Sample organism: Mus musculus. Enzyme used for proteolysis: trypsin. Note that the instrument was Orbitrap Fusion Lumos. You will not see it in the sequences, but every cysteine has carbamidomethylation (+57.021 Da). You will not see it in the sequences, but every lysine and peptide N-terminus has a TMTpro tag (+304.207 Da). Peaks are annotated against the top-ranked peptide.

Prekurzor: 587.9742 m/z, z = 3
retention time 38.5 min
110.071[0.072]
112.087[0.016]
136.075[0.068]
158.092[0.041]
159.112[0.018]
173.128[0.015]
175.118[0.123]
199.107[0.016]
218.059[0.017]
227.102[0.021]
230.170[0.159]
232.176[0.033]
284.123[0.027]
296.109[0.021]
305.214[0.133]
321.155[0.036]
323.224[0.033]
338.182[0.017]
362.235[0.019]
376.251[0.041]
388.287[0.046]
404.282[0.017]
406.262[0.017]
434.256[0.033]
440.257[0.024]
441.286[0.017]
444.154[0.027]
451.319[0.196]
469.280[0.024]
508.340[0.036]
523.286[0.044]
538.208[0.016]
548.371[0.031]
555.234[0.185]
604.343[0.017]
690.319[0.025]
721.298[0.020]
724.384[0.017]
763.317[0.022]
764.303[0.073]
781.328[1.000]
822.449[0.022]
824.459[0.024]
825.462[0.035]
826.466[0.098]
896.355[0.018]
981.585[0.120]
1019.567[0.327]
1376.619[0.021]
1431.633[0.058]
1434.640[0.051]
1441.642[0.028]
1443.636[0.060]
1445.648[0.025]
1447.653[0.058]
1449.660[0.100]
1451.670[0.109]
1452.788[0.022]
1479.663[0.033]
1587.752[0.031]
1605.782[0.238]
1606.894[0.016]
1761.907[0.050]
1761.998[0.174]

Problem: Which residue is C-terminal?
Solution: That is arginine (R).

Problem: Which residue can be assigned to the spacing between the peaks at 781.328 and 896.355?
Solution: Between the peaks lies a gap of 115.027, matching aspartate (D), for which the residue mass is 115.027.

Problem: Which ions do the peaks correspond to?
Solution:
175.118 y1
338.182 y2
555.234 y4
781.328 y6
896.355 y7
434.256 b1
981.585 b3
604.343 b5 2+
158.092 y1-NH3
321.155 y2-NH3
538.208 y4-NH3
763.317 y6-H2O
764.303 y6-NH3
406.262 a1
1761.907 precursor
284.123 int(PEG)
444.154 int(PEGC)
112.087 R-NH3 immonium
136.075 Y immonium
305.214 whole tag

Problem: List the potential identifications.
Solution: EKDPEGCYR, probability 0.99

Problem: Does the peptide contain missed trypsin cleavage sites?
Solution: 1: after K2.

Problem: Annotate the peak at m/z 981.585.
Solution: It is b3 at m/z 981.585: the first 3 residues (EKD), charge 1+.

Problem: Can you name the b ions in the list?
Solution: b1, b3 and b5.